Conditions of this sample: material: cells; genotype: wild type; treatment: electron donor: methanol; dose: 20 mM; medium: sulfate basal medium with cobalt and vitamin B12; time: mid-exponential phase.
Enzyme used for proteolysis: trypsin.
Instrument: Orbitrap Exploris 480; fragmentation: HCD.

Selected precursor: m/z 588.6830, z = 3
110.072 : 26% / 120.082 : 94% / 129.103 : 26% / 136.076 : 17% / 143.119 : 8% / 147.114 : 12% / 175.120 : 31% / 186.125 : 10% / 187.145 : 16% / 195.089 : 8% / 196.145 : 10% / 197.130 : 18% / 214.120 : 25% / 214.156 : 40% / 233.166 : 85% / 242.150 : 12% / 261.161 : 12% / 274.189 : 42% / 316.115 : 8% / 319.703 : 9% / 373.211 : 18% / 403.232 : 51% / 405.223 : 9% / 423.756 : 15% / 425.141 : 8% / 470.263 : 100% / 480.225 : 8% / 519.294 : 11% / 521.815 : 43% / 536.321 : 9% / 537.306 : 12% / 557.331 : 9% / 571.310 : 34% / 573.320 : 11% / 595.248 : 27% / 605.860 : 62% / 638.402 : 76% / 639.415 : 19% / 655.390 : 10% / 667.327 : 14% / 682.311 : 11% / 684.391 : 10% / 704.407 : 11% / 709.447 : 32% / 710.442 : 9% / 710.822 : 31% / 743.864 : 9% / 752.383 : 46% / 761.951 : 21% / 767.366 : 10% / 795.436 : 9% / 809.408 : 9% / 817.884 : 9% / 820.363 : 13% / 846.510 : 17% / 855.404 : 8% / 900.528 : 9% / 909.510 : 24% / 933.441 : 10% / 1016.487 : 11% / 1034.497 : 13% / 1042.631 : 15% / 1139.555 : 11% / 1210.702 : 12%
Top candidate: QIVNVPAPVHAPPVAVR
ID confidence: confident
Theoretical neutral mass: 1763.0206 Da
Backbone bonds with an ion: 10 of 16
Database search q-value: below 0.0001
Neutral mass: 1763.027 Da
Order not fixed by the main ion series: Q1-I2, V3-N4, P8-V9, P12-A15
Fragment assignments:
H immonium	110.072
y(1)	175.120
a(2)	214.156
b(2)	242.150
y(2)	274.189
y(6)(2+)	319.703
y(8)(2+)	423.756
b(10)-H2O(2+)	519.294
y(10)(2+)	521.815
b(5)-H2O	536.321
b(5)-NH3	537.306
y(11)(2+)	557.331
internal PAPVHA	573.320
y(12)(2+)	605.860
y(6)	638.402
y(13)(2+)	655.390
b(7)-H2O	704.407
y(7)	709.447
y(15)(2+)	761.951
y(8)	846.510
b(9)-H2O	900.528
y(10)	1042.631
y(12)	1210.702